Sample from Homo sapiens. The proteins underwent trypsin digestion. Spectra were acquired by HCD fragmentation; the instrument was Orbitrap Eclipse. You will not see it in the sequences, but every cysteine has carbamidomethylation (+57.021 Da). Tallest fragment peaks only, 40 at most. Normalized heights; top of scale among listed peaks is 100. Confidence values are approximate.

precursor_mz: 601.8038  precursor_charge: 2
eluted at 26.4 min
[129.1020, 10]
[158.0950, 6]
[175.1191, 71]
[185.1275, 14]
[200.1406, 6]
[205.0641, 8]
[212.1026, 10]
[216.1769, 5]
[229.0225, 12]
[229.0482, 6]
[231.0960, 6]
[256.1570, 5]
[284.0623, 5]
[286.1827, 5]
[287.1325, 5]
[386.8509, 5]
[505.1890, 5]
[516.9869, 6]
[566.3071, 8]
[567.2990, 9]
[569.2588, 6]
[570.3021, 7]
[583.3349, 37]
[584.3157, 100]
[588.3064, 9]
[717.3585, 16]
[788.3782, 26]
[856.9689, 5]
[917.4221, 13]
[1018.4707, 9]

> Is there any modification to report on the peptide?
Nope.

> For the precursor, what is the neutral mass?
Mass (neutral) 1201.593 Da, computed as (m/z − 1.00728) × 2.

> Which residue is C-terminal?
Arginine [R].

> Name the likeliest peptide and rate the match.
LATEAEGTTGPR
Conf.: 99%

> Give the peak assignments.
y1-NH3	158.0950
y1	175.1191
b2	185.1275
y6-H2O	570.3021
y6	588.3064
y7	717.3585
y8	788.3782
y9	917.4221
y10	1018.4707

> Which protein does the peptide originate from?
Serine/threonine-protein kinase LMTK1 (AATK, Q6ZMQ8), residues 782 to 793.